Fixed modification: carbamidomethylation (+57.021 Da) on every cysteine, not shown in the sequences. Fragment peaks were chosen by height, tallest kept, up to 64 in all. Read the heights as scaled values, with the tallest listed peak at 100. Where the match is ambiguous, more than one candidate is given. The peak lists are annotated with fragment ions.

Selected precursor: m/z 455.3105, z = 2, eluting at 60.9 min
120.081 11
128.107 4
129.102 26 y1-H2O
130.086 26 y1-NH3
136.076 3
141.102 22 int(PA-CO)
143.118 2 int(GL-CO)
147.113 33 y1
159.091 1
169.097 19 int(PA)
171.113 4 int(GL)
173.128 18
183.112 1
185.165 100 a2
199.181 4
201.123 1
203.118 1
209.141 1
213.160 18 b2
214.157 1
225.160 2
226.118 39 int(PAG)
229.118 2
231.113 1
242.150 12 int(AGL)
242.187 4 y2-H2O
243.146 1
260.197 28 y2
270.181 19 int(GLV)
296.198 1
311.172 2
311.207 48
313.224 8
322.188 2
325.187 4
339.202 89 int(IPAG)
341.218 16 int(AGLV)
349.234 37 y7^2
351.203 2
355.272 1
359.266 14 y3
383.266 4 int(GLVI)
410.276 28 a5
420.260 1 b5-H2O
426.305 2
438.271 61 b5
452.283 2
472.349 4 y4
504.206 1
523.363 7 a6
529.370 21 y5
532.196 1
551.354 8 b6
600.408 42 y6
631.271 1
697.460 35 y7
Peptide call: VIPAGLVIK (confidence 99%)
Mods: none
Chemical formula: C44H80N10O10
Error: +0.6 ppm
Intensity explained: 85%
Bonds covered: 7 of 8
Protein's organism: Treponema denticola

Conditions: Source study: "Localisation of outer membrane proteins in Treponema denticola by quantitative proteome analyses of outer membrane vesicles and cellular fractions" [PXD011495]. The sample material stems from Treponema denticola ATCC 35405. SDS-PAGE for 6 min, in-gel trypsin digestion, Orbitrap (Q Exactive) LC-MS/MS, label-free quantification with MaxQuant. Proteolysis was carried out with trypsin. Data acquired on Q Exactive.